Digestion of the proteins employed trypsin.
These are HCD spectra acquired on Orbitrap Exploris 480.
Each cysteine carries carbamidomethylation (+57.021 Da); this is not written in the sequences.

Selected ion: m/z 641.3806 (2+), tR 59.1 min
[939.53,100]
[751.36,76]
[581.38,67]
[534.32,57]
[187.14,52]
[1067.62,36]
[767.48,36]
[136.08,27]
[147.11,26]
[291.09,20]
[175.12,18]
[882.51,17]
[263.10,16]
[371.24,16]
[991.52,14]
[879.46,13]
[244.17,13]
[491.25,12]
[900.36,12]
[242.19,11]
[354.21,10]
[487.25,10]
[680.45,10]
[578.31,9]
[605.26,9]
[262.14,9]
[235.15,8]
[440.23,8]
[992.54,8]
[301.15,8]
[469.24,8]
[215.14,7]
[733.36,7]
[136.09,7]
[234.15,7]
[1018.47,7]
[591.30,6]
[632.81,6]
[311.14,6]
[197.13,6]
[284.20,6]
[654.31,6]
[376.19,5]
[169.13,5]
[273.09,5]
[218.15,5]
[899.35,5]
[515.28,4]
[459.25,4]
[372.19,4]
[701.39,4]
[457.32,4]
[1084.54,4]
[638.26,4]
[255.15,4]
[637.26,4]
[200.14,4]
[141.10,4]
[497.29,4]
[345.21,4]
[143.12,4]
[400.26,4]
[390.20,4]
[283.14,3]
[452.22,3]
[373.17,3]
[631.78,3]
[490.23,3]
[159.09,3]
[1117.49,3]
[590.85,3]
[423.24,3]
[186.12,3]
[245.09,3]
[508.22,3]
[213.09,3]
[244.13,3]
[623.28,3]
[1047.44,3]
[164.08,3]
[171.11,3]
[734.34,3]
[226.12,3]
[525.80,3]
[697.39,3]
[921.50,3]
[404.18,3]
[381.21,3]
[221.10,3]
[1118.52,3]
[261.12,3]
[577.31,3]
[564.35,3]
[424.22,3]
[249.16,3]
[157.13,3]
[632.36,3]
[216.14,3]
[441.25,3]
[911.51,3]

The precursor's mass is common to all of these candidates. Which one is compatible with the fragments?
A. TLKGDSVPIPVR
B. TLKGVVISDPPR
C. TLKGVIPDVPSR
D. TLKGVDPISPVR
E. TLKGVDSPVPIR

Answer: A (TLKGDSVPIPVR). In terms of matched b and y ions, the counts are 15 for A, 8 for B, 8 for C, 10 for D and 10 for E.

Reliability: firm
Fragment ions: 175.12 (y(1)), 371.24 (y(3)), 581.38 (y(5)), 680.45 (y(6)), 767.48 (y(7)), 882.51 (y(8)), 939.53 (y(9)), 1067.62 (y(10)), 534.32 (y(10)++), 590.85 (y(11)++), 215.14 (b(2)), 400.26 (b(4)), 515.28 (b(5)), 701.39 (b(7)), 911.51 (b(9)), 354.21 (y(3)-NH3), 564.35 (y(5)-NH3), 525.80 (y(10)-NH3++), 197.13 (b(2)-H2O), 187.14 (a(2)), 186.12 (internal-KG), 242.19 (internal-LK), 301.15 (internal-KGD)